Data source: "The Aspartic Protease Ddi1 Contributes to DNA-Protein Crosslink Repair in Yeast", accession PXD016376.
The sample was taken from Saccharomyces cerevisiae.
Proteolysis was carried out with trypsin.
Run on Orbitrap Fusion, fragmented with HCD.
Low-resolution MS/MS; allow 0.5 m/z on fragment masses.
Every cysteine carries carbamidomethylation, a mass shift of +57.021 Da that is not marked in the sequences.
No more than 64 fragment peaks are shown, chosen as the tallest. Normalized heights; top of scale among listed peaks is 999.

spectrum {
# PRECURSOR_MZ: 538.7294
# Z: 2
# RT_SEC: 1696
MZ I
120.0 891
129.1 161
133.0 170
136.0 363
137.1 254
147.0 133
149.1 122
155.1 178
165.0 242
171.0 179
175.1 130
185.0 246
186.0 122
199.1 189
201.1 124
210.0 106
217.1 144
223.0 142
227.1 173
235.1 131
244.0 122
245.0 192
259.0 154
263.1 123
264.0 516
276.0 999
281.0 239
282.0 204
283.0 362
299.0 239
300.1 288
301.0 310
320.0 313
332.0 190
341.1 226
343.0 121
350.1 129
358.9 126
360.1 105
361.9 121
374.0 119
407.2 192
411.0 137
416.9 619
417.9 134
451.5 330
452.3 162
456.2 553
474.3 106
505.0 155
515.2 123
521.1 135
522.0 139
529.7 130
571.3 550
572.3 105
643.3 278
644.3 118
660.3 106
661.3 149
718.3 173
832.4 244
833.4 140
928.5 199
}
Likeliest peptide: EDNFDGVDR[+10.0083] (prob. 99%)
PTMs: a heavy SILAC label on R9; Monoisotopic mass: 1075.4446 Da; Intensity explained: 34%; Cleavages seen: 7 of 8; Species: Saccharomyces cerevisiae; Order not shown by the fragments: G6-V7
Ion assignments:
120.0 → Imm-F
185.0 → y1
217.1 → a2
227.1 → b2-H2O
245.0 → b2
300.1 → y2
341.1 → b3-H2O
358.9 → b3
416.9 → y7++
456.2 → y4
474.3 → y8++
529.7 → precursor-H2O++
571.3 → y5
572.3 → y5 M+1
718.3 → y6
832.4 → y7
833.4 → y7 M+1